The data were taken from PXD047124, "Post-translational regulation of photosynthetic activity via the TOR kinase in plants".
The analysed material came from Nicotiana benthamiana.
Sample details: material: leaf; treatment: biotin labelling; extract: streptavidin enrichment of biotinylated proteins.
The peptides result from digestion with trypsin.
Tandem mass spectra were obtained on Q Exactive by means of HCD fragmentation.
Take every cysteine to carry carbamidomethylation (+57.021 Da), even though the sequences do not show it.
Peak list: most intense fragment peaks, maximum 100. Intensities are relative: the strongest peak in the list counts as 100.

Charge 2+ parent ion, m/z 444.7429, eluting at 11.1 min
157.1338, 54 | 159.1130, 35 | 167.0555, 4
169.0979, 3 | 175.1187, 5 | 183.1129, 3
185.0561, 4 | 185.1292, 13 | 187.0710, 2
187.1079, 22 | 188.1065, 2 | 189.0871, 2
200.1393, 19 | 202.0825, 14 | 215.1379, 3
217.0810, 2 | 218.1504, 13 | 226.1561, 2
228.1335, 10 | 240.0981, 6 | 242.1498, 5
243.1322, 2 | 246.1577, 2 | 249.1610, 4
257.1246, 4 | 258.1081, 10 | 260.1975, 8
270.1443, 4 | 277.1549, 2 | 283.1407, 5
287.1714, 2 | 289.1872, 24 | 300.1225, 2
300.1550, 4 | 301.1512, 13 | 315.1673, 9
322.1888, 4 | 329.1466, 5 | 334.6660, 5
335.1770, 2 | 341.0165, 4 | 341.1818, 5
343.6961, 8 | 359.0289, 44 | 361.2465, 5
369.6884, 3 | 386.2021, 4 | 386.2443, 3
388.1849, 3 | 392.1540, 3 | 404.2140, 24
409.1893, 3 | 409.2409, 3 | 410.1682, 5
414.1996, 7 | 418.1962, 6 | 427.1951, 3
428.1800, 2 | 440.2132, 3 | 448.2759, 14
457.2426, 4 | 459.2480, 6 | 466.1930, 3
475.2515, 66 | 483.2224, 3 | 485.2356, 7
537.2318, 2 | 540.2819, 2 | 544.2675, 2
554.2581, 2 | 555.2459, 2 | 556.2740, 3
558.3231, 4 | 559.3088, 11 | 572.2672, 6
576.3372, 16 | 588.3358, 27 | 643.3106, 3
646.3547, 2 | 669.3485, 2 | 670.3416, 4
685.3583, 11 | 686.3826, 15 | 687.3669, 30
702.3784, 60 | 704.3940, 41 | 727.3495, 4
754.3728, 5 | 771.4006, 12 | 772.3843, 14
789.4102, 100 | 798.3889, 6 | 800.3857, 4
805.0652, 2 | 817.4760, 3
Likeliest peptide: VSNIADAAK 0.99
Modifications: none; Precursor error: +0.0 ppm; Bond coverage: 7 of 8; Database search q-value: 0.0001; Measured neutral mass: 887.471 Da
Peak identities: 218.1504 (y2 +AK), 289.1872 (y3 +A), 404.2140 (y4 +D), 475.2515 (y5 +A), 588.3358 (y6 +I), 702.3784 (y7 +N), 789.4102 (y8 +S), 187.1079 (b2 +VS), 301.1512 (b3 +N), 200.1393 (y2-H2O), 386.2021 (y4-H2O), 457.2426 (y5-H2O), 685.3583 (y7-NH3), 771.4006 (y8-H2O), 772.3843 (y8-NH3), 169.0979 (b2-H2O), 283.1407 (b3-H2O), 159.1130 (a2), 187.0710 (internal-AD), 202.0825 (internal-SN), 228.1335 (internal-NI), 258.1081 (internal-ADA), 300.1550 (internal-IAD), 315.1673 (internal-SNI), 329.1466 (internal-ADAA), 414.1996 (internal-NIAD)
Likely co-fragmented peptide: ALQQSTLK, charge 2, m/z 444.76; its peaks: 185.1292 (b2), 260.1975 (y2), 361.2465 (y3), 448.2759 (y4), 576.3372 (y5), 704.3940 (y6), 817.4760 (y7)